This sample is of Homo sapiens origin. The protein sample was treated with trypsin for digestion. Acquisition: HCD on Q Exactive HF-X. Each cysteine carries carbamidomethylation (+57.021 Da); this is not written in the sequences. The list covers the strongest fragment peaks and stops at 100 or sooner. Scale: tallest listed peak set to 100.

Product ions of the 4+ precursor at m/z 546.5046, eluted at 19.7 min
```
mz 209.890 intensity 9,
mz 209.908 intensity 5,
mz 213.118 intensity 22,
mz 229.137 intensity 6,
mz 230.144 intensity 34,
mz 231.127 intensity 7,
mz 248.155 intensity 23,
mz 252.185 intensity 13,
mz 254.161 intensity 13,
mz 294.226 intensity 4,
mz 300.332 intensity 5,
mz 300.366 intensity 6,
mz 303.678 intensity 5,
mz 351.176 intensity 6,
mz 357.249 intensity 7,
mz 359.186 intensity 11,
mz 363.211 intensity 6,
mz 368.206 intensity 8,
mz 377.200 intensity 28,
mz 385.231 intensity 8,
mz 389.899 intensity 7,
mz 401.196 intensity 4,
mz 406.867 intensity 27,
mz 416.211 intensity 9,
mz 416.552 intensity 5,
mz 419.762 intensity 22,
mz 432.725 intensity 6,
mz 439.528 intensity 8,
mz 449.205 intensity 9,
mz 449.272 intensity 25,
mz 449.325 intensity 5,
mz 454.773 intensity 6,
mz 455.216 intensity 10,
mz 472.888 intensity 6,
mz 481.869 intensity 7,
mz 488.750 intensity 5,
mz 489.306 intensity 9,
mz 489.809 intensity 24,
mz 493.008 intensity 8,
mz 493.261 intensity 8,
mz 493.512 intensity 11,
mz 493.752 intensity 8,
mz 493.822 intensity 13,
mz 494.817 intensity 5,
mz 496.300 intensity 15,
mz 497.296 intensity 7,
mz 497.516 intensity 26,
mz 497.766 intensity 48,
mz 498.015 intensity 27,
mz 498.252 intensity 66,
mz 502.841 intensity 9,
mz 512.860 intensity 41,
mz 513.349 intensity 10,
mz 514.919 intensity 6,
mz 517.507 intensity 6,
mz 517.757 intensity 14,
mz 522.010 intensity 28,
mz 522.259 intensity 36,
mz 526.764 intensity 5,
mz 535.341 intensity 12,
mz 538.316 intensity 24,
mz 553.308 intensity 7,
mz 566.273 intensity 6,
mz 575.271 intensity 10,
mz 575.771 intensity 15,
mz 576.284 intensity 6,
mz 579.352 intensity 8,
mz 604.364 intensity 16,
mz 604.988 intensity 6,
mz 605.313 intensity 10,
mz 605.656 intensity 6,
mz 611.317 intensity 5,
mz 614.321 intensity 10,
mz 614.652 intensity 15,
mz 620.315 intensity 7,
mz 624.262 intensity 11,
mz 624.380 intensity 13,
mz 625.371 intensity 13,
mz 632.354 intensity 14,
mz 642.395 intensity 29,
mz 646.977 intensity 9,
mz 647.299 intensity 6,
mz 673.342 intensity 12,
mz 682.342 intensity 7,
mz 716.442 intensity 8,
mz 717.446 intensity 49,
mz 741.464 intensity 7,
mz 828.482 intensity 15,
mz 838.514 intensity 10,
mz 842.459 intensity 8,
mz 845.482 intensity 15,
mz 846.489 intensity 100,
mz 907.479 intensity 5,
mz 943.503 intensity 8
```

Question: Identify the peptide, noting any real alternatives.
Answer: RPNKQEES[+79.9663]ES[+79.9663]PVERPLK
P(correct): 99%

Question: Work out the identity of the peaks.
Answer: 254.161 = b2, 303.678 = b5-H2O²⁺, 351.176 = b3-NH3, 357.249 = y3, 368.206 = b3, 377.200 = b6²⁺, 419.762 = y7²⁺, 432.725 = b7-H2O²⁺, 496.300 = b4, 513.349 = y4, 522.010 = precursor-H3PO4⁴⁺, 522.259 = precursor-H3PO4⁴⁺+i, 624.262 = b10-H3PO4²⁺, 624.380 = y5-H2O, 625.371 = y5-NH3, 642.395 = y5, 741.464 = y6, 838.514 = y7

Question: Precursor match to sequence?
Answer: The theoretical m/z is 546.5028, which gives an error of +3.3 ppm.

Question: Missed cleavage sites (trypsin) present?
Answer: Cleavage was missed after K4, for a total of 1.

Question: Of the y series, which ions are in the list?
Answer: y3, y4, y5, y6 and y7.